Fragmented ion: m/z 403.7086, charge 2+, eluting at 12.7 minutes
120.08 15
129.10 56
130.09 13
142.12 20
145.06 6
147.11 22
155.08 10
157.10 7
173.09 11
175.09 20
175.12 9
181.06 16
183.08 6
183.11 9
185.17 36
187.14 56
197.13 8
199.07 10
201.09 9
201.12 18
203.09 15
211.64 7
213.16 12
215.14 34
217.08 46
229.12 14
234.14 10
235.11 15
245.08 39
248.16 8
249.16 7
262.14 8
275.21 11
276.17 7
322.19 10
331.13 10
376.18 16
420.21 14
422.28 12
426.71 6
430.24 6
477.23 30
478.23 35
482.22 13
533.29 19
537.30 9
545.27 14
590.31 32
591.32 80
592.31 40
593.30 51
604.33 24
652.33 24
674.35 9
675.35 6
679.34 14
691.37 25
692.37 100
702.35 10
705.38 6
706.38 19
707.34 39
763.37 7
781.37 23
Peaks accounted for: y1 +K at 147.11, y2 +D at 262.14, y4 +GT at 420.21, y5 +I at 533.29, y6 +A at 604.33, b2 +MA at 203.09, b6 at 545.27, y1-H2O at 129.10, y1-NH3 at 130.09, a2 at 175.09
Proposed sequence: MAAIGTDK
Reliability: 0.45
Not ruled out: MAALGTDK (0.45)
The I/L forms fit the peaks equally well.
Neutral mass: 805.403 Da

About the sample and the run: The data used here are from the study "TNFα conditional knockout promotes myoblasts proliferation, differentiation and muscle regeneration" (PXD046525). Taxonomy: Mus musculus. Sample details: material: primary myoblasts; genotype: floxed control (Tnf flox); time: 2 days differentiation; extract: cytoplasmic protein fraction. Digestion protease: trypsin. Fragment spectra were generated by HCD and measured on Orbitrap Exploris 480.